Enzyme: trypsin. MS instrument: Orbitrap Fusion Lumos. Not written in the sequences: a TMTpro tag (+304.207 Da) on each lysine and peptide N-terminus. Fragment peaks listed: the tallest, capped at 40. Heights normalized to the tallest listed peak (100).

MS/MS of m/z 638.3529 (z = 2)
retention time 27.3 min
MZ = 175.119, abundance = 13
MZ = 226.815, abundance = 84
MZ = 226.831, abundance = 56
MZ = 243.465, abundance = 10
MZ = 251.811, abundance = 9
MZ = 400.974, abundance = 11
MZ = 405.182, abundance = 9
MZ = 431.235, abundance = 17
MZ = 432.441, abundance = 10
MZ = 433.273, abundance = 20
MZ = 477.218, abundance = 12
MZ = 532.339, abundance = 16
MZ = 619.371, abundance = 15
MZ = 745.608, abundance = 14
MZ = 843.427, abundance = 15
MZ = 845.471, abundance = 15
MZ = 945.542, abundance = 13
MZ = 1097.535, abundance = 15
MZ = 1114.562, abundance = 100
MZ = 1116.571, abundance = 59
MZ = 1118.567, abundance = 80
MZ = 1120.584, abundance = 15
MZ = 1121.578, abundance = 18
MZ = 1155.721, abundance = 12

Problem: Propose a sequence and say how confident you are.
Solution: {"QVSPEQQR": "firm"}

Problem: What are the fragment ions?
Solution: y1 +R at 175.12, y3 +QQ at 431.24, y7 at 843.43, b1 +Q at 433.27, b2 +V at 532.34, b3 +S at 619.37, b5 +PE at 845.47

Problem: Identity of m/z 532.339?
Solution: The annotation at m/z 532.339 is b2, which stands for the first 2 residues (QV), charge 1+.